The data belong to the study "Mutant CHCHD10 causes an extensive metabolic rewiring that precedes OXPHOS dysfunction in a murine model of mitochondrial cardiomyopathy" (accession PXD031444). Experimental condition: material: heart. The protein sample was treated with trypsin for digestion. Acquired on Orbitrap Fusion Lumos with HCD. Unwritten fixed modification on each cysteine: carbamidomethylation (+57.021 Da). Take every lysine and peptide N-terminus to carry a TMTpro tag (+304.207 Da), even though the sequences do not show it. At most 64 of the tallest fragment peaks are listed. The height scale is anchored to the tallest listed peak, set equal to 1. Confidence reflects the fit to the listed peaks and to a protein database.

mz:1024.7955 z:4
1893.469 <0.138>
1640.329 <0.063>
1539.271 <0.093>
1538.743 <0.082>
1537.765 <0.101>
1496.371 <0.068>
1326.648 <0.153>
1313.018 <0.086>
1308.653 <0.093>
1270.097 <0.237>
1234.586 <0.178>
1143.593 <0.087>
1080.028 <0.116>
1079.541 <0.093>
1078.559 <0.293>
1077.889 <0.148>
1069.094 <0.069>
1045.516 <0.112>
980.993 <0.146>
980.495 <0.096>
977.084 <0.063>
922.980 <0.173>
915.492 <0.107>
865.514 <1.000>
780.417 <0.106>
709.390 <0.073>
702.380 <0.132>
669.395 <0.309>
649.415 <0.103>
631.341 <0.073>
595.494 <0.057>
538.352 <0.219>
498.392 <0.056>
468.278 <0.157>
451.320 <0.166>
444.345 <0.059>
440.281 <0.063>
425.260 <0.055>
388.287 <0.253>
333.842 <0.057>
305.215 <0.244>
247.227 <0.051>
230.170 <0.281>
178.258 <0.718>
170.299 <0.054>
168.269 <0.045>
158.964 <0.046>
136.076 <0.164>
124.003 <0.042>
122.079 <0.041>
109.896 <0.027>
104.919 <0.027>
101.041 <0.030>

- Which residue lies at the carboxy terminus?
  Residue: lysine (K).

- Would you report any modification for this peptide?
  No, none.

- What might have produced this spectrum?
  YYAVNYPLRDGIDDESYEAIFKPVMSK 99%

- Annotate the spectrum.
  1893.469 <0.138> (unassigned)
1640.329 <0.063> (unassigned)
1539.271 <0.093> (unassigned)
1538.743 <0.082> (unassigned)
1537.765 <0.101> (unassigned)
1496.371 <0.068> (unassigned)
1326.648 <0.153> (b20^2)
1313.018 <0.086> (unassigned)
1308.653 <0.093> (unassigned)
1270.097 <0.237> (b19^2)
1234.586 <0.178> (b18^2)
1143.593 <0.087> (unassigned)
1080.028 <0.116> (b16-17^2)
1079.541 <0.093> (unassigned)
1078.559 <0.293> (b6)
1077.889 <0.148> (b22^3)
1069.094 <0.069> (y13^2)
1045.516 <0.112> (unassigned)
980.993 <0.146> (b14^2 M+1)
980.495 <0.096> (b14^2)
977.084 <0.063> (unassigned)
922.980 <0.173> (b13^2)
915.492 <0.107> (b5)
865.514 <1.000> (y5)
780.417 <0.106> (b10^2)
709.390 <0.073> (unassigned)
702.380 <0.132> (b3)
669.395 <0.309> (y3)
649.415 <0.103> (y6^2)
631.341 <0.073> (b2)
595.494 <0.057> (unassigned)
538.352 <0.219> (y2)
498.392 <0.056> (unassigned)
468.278 <0.157> (b1)
451.320 <0.166> (y1)
444.345 <0.059> (unassigned)
440.281 <0.063> (a1)
425.260 <0.055> (unassigned)
388.287 <0.253> (unassigned)
333.842 <0.057> (unassigned)
305.215 <0.244> (tag ion)
247.227 <0.051> (unassigned)
230.170 <0.281> (unassigned)
178.258 <0.718> (unassigned)
170.299 <0.054> (unassigned)
168.269 <0.045> (unassigned)
158.964 <0.046> (unassigned)
136.076 <0.164> (Y immonium)
124.003 <0.042> (unassigned)
122.079 <0.041> (unassigned)
109.896 <0.027> (unassigned)
104.919 <0.027> (unassigned)
101.041 <0.030> (unassigned)

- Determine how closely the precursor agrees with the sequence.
  The error is +1.1 ppm relative to the theoretical m/z of 1024.7944.

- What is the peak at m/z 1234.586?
  m/z: 1234.586 | Ion: b18^2 | Description: the first 18 residues (YYAVNYPLRDGIDDESYE), charge 2+

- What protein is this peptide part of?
  Histone deacetylase 1 (Hdac1, O09106), residues 221 to 247.